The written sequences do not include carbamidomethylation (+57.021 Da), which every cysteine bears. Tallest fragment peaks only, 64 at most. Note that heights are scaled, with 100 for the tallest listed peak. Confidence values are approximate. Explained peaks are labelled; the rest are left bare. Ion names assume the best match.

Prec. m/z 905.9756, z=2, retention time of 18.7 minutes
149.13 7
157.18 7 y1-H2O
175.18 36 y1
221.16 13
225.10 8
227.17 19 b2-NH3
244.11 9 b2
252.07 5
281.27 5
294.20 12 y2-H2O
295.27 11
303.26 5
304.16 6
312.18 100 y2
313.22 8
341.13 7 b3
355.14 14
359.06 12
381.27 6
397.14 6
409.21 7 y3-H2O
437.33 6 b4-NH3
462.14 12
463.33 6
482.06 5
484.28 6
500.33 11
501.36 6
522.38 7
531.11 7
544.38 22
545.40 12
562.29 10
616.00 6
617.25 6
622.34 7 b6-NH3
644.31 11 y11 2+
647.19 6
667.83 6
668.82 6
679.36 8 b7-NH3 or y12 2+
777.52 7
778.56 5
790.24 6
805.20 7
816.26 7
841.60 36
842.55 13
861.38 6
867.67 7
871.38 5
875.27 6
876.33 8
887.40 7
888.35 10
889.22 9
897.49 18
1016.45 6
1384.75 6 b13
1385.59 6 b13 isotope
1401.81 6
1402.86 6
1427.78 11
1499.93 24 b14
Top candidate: SRPLANGHPILNNN(+0.98)HR
Conf.: 90%
PTMs: deamidation on N14 | Chemical formula: C76H123N29O23 | Mass error: +1.1 ppm | Matched intensity: 38% | From protein: Ceramide synthase 2 (CERS2, Q96G23) | Position in protein: 362-377 | Taxon: Homo sapiens | Measured neutral mass: 1809.937 Da | Order not fixed by the main ion series: S1-R2, L4-A5, N6-N13

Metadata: Biological source: Homo sapiens. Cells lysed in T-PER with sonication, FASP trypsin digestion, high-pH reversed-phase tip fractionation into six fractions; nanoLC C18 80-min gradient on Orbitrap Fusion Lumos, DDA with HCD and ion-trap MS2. Conditions of this sample: run type: fraction series; strain: HCCLM3; material: cultured cells; health: hepatocellular carcinoma; medium: DMEM with 10% fetal bovine serum; extract: whole-cell lysate tryptic peptides, high-pH reversed-phase fractionated; fraction: 4. The protease here was trypsin. Fragmentation type: HCD. Fragment masses are of low resolution, good to about 0.5 m/z.